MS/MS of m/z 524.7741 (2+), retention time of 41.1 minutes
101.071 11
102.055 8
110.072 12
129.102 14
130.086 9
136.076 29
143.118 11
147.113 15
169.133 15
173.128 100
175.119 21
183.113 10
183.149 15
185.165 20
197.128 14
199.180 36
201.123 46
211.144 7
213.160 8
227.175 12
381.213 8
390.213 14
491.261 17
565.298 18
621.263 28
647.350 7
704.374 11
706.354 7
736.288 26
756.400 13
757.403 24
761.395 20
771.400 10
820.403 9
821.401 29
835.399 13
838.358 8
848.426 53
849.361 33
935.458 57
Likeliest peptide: ISSGGGVTGWK (99%)
Theoretical neutral mass: 1047.5349 Da | Share of listed intensity explained: 46% | Protein match: Ras-related protein Rab-10 (RAB10, P61026) | Location: 186-196 | Organism: Homo sapiens | Observed mass: 1047.534 Da | Order not shown by the fragments: G6-V7, G9-W10
Fragment annotation: 147.11 -> y1, 390.21 -> y3, 491.26 -> y4, 647.35 -> y6, 704.37 -> y7, 761.40 -> y8, 848.43 -> y9, 935.46 -> y10, 201.12 -> b2, 129.10 -> y1-18, 130.09 -> y1-17, 183.11 -> b2-18, 173.13 -> a2

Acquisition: The material is from Homo sapiens. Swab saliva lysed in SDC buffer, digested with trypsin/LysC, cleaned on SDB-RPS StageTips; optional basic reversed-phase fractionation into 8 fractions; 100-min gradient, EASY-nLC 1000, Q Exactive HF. The sample: material: saliva; clinical group: healthy; fraction: 7. Fragmentation mode: HCD.